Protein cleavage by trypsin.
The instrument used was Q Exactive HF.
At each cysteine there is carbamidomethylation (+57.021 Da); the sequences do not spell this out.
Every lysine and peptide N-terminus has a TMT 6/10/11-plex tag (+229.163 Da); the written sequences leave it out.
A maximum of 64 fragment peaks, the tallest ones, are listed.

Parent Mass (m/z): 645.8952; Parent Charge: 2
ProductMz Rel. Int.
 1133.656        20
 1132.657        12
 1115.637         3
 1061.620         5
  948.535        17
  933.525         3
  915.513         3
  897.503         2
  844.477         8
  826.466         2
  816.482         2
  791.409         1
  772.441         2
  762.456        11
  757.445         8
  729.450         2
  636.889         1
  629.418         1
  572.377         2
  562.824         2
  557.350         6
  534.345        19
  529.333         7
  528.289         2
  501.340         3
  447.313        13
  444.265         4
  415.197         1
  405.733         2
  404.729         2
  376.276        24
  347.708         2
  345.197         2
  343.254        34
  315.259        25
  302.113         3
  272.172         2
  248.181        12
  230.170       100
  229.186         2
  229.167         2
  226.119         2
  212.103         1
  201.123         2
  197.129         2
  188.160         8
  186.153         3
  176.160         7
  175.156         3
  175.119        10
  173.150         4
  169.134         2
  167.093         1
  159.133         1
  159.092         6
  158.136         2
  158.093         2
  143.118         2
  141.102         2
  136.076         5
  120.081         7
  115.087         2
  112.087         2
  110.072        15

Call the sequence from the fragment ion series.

The neutral mass is 1289.776 Da for the 2+ precursor at m/z 645.8952.

With water plus a proton (19.018) as the starting point, the y ladder from the C-terminus reads:
y1 376.276: +357.258 = K(+229.16)
y2 447.313: +71.037 = A
y3 534.345: +87.032 = S
y5 762.456: +228.111 = a gap that may be D + L/I, or E + V, or M + P (this step gives no order)
y6 948.535: +186.079 = W
Last y ion to MH+: 342.25 = L/I with the terminal +229.16

b ladder, starting at 1.007 for a proton, read from the N-terminus:
b1 343.254: +342.247 = L/I with the terminal +229.16
b2 529.333: +186.079 = W
b4 757.445: +228.112 = a gap that may be D + L/I, or E + V, or M + P (this step gives no order)
b5 844.477: +87.032 = S
b6 915.513: +71.036 = A
What remains between the final b ion and the whole peptide (MH+, less water)? 357.26 = K(+229.16)

Partial sequence: LW{228.112}SAK. Read L as L or I.

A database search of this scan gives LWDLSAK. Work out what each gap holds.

- DL: calculated 228.111, observed 228.112
Its calculated mass is 1289.775 Da, and the precursor gives 1289.776.

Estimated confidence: firm, 99%
Fragment assignments:
159.092 imm(W)
230.170 tag ion
315.259 a1
343.254 b1
376.276 y1
415.197 internal-WDL
447.313 y2
501.340 a2
529.333 b2
534.345 y3
629.418 y4-18
636.889 precursor-18(2+)
729.450 a4
757.445 b4
762.456 y5
816.482 a5
826.466 b5-18
844.477 b5
897.503 b6-18
915.513 b6
948.535 y6